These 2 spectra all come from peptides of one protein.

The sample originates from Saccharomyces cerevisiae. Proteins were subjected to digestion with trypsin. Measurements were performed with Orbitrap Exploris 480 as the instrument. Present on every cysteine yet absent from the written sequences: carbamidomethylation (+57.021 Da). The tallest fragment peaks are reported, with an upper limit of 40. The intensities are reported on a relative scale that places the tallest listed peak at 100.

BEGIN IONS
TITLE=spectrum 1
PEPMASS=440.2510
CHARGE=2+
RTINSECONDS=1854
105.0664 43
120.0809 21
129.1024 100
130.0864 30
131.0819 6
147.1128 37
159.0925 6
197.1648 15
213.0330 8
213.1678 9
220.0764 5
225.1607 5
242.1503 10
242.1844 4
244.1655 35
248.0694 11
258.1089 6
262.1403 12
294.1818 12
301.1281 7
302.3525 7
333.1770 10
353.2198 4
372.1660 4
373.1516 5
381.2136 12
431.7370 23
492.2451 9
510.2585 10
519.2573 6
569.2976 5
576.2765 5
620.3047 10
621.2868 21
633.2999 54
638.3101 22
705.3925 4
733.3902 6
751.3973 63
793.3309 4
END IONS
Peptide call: KLQESFK - 0.99
Ions assigned: 147.1128 y1, 294.1818 y2, 381.2136 y3, 510.2585 y4, 638.3101 y5, 751.3973 y6, 242.1844 b2, 733.3902 b6, 129.1024 y1-H2O, 130.0864 y1-NH3, 492.2451 y4-H2O, 620.3047 y5-H2O, 621.2868 y5-NH3, 225.1607 b2-NH3, 353.2198 b3-NH3, 569.2976 b5-NH3, 705.3925 a6, 431.7370 p-NH3++, 242.1503 internal-LQ, 258.1089 internal-QE, 120.0809 imm. F
Further peaks fit a co-eluting peptide: SCGGWADK, 2+, precursor 440.69. Ions: 248.0694 b2, 262.1403 y2, 333.1770 y3, 519.2573 y4, 576.2765 y5, 633.2999 y6, 793.3309 y7

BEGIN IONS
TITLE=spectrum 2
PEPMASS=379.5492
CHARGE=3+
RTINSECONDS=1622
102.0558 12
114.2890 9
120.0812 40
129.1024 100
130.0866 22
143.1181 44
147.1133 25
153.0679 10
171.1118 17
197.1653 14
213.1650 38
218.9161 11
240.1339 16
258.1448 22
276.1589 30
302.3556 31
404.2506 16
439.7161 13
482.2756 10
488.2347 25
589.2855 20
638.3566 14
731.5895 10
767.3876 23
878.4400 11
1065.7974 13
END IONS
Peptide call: KLQESFKEK - 0.99
Ions assigned: 147.1133 y1, 276.1589 y2, 404.2506 y3, 638.3566 y5, 767.3876 y6, 129.1024 y1-H2O, 130.0866 y1-NH3, 258.1448 y2-H2O, 878.4400 y7-NH3, 439.7161 y7-NH3++, 102.0558 imm. E, 120.0812 imm. F

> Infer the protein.
Mitochondrial inner membrane protein OXA1 (OXA1, P39952).

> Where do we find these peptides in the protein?
KLQESFK (375-381), KLQESFKEK (375-383).

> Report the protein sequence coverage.
Coverage = 9/402 residues = 2%.